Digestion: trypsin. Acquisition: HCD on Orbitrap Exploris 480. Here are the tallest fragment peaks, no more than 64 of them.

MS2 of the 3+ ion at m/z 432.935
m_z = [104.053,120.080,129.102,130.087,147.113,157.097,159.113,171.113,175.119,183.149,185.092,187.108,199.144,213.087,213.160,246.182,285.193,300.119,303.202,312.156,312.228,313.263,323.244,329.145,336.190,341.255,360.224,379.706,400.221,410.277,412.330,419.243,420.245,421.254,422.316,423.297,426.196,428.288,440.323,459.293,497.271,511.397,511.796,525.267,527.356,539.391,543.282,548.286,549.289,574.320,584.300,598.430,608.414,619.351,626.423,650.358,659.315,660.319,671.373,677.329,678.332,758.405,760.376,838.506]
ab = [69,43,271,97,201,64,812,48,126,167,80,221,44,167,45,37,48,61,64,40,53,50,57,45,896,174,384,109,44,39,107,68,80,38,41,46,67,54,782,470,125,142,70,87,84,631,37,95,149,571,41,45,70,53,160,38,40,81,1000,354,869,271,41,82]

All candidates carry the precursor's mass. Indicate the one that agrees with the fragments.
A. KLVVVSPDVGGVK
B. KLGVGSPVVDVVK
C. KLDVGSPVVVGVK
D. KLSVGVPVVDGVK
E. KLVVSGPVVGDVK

Best fit: A
Totals of matched b and y ions: 15 for A, 2 for B, 4 for C, 4 for D and 5 for E.

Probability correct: 0.99
Fragment ions: 129.102 (y1-H2O), 130.087 (y1-NH3), 147.113 (y1), 157.097 (int(VG)), 159.113 (int(VS-CO)), 185.092 (int(SP)), 187.108 (int(VS)), 199.144 (int(VV)), 213.087 (int(PD)), 213.160 (int(LV)), 246.182 (y2), 285.193 (y3-H2O), 300.119 (int(SPD)), 303.202 (y3), 312.156 (int(PDV)), 312.228 (int(LVV)), 313.263 (a3), 323.244 (b3-H2O), 329.145 (int(DVGG)), 336.190 (y7(2+)), 341.255 (b3), 360.224 (y4), 379.706 (y8(2+)), 412.330 (a4), 422.316 (b4-H2O), 423.297 (b4-NH3), 426.196 (int(PDVGG)), 440.323 (b4), 459.293 (y5), 511.397 (a5), 525.267 (int(PDVGGV)), 539.391 (b5), 574.320 (y6), 598.430 (a6), 608.414 (b6-H2O), 626.423 (b6), 671.373 (y7), 758.405 (y8), 838.506 (b8)